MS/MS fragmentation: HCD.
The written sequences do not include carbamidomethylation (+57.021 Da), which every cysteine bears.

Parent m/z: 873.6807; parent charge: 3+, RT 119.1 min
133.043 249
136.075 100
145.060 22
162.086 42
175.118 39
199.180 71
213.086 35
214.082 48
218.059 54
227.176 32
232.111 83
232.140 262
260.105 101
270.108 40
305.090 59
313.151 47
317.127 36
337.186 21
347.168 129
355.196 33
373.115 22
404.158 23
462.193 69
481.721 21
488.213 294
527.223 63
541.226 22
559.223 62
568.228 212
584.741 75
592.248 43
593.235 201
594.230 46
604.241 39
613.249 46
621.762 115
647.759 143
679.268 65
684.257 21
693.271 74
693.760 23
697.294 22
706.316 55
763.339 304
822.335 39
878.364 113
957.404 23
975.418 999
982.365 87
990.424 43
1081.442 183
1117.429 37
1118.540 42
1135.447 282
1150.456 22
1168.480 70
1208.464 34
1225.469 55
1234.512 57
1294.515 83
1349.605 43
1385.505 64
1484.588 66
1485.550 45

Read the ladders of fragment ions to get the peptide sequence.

The 3+ precursor at m/z 873.6807 corresponds to a neutral mass of 2618.020 Da.

y ions in order from the C-terminus, measured from water plus a proton (19.018):
y1 175.118: +156.100 = R
y2 232.140: +57.022 = G
y3 347.168: +115.028 = D
y4 462.193: +115.025 = D
y5 593.235: +131.042 = M
y6 706.316: +113.081 = L/I
y7 763.339: +57.023 = G
y8 878.364: +115.025 = D
y9 975.418: +97.054 = P
y10 1135.447: +160.029 = C(+57.02)
y11 1234.512: +99.065 = V
Delta (MH+ - last y): 1384.52 = a gap, not read here

The b series goes from the N-terminus, and its starting value is a proton (1.007):
b? 592.248: +591.241 = a gap, not read here
b? 822.335: +230.087 = possibly E + T (order not shown)
b? 982.365: +160.030 = C(+57.02)
b? 1081.442: +99.077 = V
b? 1168.480: +87.038 = S
b? 1484.588: +316.108 = a gap, not read here

The complement of y 1234.512 lies 217.04 from b 1168.480: possibly C(+57.02) + G (order not shown)

These singly charged ions give only part of the sequence: <gap 591.241><gap 230.087>CVS<gap 217.04>VCPDGLMDDGR. Leu and Ile weigh the same, so both are written L.

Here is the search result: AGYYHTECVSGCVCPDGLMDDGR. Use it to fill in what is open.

Gap 591.241 -> AGYYH (591.244)
Gap 230.087 -> TE (230.090)
Gap 217.04 -> GC(+57.02) (217.052)
Total: 2618.029 Da calculated, 2618.020 Da from the precursor.

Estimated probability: 99%
Fragment annotation:
mz,ion
975.418,y(9)+
763.339,y(7)+
488.213,y(9)++
1135.447,y(10)+
232.140,y(2)+
133.043,imm. C(cam)
568.228,y(10)++
593.235,y(5)+
1081.442,b(9)+
347.168,y(3)+
878.364,y(8)+
260.105,internal CV
136.075,imm. Y
982.365,b(8)+
232.111,internal CV-CO
584.741,b(10)++
693.271,b(12)++
1168.480,b(10)+
462.193,y(4)+
1484.588,b(13)+
1385.505,b(12)+
559.223,y(10)-H2O++
305.090,internal SGC
1234.512,y(11)+
706.316,y(6)+
218.059,internal GC
613.249,b(11)++
592.248,b(5)+
270.108,internal PDG
822.335,b(7)+
175.118,y(1)+
604.241,b(11)-H2O++
1117.429,y(10)-H2O+
317.127,internal GCV
213.086,internal PD
957.404,y(9)-H2O+
404.158,internal CVSG
1150.456,b(10)-H2O+
145.060,internal SG
541.226,b(9)++
373.115,internal CPD
684.257,b(12)-H2O++